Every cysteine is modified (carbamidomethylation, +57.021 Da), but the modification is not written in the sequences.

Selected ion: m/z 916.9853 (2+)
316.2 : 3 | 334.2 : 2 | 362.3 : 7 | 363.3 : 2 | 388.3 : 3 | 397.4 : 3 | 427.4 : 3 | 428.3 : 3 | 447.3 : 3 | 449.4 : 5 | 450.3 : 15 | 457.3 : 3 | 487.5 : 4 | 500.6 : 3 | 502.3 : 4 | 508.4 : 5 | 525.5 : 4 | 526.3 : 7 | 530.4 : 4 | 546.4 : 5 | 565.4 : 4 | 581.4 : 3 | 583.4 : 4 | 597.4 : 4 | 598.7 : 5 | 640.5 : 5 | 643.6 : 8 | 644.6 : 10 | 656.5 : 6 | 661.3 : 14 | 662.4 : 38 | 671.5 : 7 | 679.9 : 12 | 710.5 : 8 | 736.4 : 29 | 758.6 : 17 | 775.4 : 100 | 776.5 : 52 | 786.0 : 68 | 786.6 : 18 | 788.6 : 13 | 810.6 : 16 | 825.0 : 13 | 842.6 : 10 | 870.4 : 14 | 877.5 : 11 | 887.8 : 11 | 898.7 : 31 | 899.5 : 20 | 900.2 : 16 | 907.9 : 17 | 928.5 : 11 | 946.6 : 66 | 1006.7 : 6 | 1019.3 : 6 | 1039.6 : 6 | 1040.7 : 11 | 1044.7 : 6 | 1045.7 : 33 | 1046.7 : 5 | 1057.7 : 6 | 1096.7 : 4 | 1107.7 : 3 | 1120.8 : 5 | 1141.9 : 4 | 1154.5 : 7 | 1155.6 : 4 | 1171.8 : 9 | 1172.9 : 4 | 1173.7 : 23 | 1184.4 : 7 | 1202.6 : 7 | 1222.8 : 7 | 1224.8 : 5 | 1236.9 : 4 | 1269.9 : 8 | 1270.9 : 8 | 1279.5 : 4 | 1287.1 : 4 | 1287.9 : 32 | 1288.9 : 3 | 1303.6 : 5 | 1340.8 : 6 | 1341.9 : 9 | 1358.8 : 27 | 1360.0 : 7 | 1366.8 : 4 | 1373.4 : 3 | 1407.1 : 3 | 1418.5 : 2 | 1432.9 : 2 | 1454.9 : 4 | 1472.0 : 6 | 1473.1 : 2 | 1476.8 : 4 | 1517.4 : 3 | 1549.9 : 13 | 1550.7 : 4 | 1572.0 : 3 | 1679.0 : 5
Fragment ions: y3 (450.3), y4 (565.4), y5 (662.4), y6 (776.5), y8 (946.6), y9 (1045.7), y10 (1173.7), y11 (1287.9), y11 2+ (644.6), y12 (1358.8), y12 2+ (679.9), y13 (1472.0), y13 2+ (736.4), y14 2+ (786.0), b3 (362.3), b5 (546.4), b7 (788.6), b8 (887.8), b10 (1057.7), b11 (1171.8), b14 (1549.9), b14 2+ (775.4), b15 (1679.0), y6-H2O (758.6), y12-H2O (1340.8), y12-NH3 (1341.9), y13-NH3 (1454.9), b4-H2O (457.3), b10-H2O (1039.6), b10-NH3 (1040.7), b13-NH3 (1366.8), a3 (334.2), a4 (447.3), precursor-H2O 2+ (907.9), b3 13C (363.3), y9 13C (1046.7), b11 13C (1172.9), y11 13C (1288.9), y12 13C (1360.0), y13 13C (1473.1), b14 13C (1550.7)
Hits:
  FDVIANQVGINPDR(+10.01)EK(+8.01): very high, 99%
Formula: C67[13C]12H127N17[15N]6O26
Calculated monoisotopic mass: 1831.9547 Da
Precursor error: +0.7 ppm
Share of listed intensity explained: 64%
Bonds covered: 13 of 15
Source protein: Amino acid ABC transporter, amino acid-binding protein (NWMN_2313, A0A0H3KAB2)
Protein positions: 93-108
Organism: Staphylococcus aureus

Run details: Species sampled: Staphylococcus aureus subsp. aureus str. Newman. Recorded for this sample: strain: Newman; material: cells; medium: chemically defined medium without methionine; treatment: methionine addition after methionine deprivation; dose: 10 mM methionine. Peptides were produced with trypsin as the protease. The fragment scans are low resolution (about ±0.5 m/z).